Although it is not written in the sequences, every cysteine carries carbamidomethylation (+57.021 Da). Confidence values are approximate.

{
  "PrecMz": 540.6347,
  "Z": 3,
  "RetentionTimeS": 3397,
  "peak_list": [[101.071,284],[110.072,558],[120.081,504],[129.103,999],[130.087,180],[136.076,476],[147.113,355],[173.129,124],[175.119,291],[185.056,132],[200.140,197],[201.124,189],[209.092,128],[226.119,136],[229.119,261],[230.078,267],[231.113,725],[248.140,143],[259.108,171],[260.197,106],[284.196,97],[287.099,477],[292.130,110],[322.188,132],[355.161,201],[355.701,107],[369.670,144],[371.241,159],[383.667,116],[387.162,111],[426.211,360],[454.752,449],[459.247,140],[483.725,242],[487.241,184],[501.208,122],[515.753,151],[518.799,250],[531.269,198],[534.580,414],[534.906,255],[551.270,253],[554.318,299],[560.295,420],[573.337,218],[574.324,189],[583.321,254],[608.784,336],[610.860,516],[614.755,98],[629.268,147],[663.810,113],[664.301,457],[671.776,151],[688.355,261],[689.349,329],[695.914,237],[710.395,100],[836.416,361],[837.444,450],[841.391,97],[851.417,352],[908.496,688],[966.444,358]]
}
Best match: DNGLLAKPTHGDIIR
Estimated probability: 99%
Modifications: none
Theoretical neutral mass: 1618.8791 Da
Precursor mass error: +2.0 ppm
Bond coverage: 9 of 14
Protein's organism: Mus musculus
Explained peaks: 175.119: y1 | 573.337: y5 | 710.395: y6 | 355.701: y6++ | 908.496: y8 | 454.752: y8++ | 518.799: y9++ | 554.318: y10++ | 610.860: y11++ | 695.914: y13++ | 230.078: b2 | 287.099: b3 | 284.196: int. GLL | 110.072: Imm-H

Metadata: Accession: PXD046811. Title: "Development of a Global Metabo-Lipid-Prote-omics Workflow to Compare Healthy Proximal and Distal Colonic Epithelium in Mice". Species of origin: Mus musculus. Conditions of this sample: genotype: wild type; health: healthy. The proteins underwent trypsin digestion. MS/MS on Q Exactive HF-X, fragmentation by HCD.